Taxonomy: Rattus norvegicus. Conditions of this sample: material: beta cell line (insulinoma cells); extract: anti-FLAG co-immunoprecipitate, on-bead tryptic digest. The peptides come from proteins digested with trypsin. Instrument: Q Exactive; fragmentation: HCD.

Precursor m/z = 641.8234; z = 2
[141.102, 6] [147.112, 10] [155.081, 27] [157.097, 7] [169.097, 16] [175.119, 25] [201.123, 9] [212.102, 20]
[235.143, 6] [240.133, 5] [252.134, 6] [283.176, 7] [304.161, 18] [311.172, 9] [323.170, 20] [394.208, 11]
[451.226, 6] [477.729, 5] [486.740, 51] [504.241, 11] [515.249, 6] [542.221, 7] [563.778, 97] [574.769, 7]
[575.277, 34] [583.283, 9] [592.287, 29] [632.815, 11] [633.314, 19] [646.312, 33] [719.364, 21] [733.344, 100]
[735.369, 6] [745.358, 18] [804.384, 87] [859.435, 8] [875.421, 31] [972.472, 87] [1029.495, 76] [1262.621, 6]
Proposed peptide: VGPGPAASAAAEER
Confidence in the match: near certain, 99%
PTMs: none | Error: +0.7 ppm | Matched intensity: 89% | Bonds covered: 12 of 13 | Protein's organism: Rattus norvegicus | Observed mass: 1281.632 Da
Peak assignments:
[141.102, 6](PA-28 internal) [147.112, 10](n/a) [155.081, 27](GP internal) [157.097, 7](b2) [169.097, 16](PA internal) [175.119, 25](y1) [201.123, 9](n/a) [212.102, 20](GPG internal)
[235.143, 6](n/a) [240.133, 5](PAA internal) [252.134, 6](PGP internal) [283.176, 7](a4) [304.161, 18](y2) [311.172, 9](b4) [323.170, 20](PGPA internal) [394.208, 11](PGPAA internal)
[451.226, 6](n/a) [477.729, 5](n/a) [486.740, 51](y10(2+)) [504.241, 11](y4) [515.249, 6](y11(2+)) [542.221, 7](n/a) [563.778, 97](y12(2+)) [574.769, 7](n/a)
[575.277, 34](y5) [583.283, 9](y13-18(2+)) [592.287, 29](y13(2+)) [632.815, 11](precursor-18(2+)) [633.314, 19](precursor-17(2+)) [646.312, 33](y6) [719.364, 21](n/a) [733.344, 100](y7)
[735.369, 6](n/a) [745.358, 18](n/a) [804.384, 87](y8) [859.435, 8](n/a) [875.421, 31](y9) [972.472, 87](y10) [1029.495, 76](y11) [1262.621, 6](n/a)